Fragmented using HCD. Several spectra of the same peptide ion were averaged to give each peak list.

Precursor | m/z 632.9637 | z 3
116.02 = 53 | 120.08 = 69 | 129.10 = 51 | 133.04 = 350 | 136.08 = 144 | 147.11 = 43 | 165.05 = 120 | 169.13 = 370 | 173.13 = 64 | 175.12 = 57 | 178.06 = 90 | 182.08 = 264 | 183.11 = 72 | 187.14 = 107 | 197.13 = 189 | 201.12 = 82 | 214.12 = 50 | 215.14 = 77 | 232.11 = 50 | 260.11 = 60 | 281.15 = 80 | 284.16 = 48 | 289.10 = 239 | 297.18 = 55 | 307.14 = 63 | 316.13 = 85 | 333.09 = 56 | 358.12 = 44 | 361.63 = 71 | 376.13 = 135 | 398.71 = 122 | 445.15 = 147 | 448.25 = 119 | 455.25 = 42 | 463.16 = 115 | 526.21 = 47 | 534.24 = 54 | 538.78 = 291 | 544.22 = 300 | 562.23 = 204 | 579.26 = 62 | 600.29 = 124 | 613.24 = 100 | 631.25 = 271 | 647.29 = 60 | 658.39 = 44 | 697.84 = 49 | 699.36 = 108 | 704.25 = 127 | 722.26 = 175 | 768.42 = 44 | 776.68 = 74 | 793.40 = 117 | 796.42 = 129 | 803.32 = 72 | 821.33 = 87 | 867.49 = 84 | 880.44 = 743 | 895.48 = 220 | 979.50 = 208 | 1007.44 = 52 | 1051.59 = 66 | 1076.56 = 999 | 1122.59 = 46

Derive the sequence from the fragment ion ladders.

With a charge of 3+, the precursor at m/z 632.9637 amounts to 1895.869 Da as a neutral molecule.

y ladder from the C-terminus, baseline water + proton = 19.018:
y1 182.08: +163.06 = Y
y2 281.15: +99.07 = V
y? 793.40: +512.25 = a gap of unknown composition
y? 880.44: +87.04 = S
y? 979.50: +99.06 = V
y? 1076.56: +97.06 = P
From the end of the y ladder to the whole peptide (MH+): 820.32 = a gap of unknown composition

Reading the b ions from the N-terminus, with a proton (1.007) as the start:
b? 289.10: +288.09 = a gap of unknown composition
b? 376.13: +87.03 = S
b? 463.16: +87.03 = S
b? 562.23: +99.07 = V
b? 722.26: +160.03 = maybe C + G; order not shown
b? 821.33: +99.07 = V

The steps fix [288.09 Da]SSV[160.03 Da]VPVS[512.25 Da]VY, where a mass stands for residues that they leave open.

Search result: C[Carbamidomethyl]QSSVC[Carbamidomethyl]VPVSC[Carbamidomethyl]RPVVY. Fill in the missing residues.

288.09 Da is C[Carbamidomethyl]Q, whose residues add up to 288.089.
160.03 Da is C[Carbamidomethyl], whose residues add up to 160.031.
512.25 Da is C[Carbamidomethyl]RPV, whose residues add up to 512.253.
Whole peptide: calculated 1895.869 Da, measured 1895.869.

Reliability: 0.99
Fragment assignments: y9 1076.56; y7 880.44; internal VP-CO 169.13; a1 133.04; b5-H2O 544.22; y9²⁺ 538.78; y1 182.08; b2 289.10; y8 979.50; b5 562.23; internal VP 197.13; b6 722.26; b4-H2O 445.15; immonium Y 136.08; b3 376.13; b6-H2O 704.25; internal PVSC[Carbamidomethyl]R 600.29; y6 793.40; b4 463.16; b7 821.33; y2 281.15; b7-H2O 803.32; internal VC[Carbamidomethyl] 260.11; a5 534.24; internal VC[Carbamidomethyl]-CO 232.11; internal PVS 284.16; b3-H2O 358.12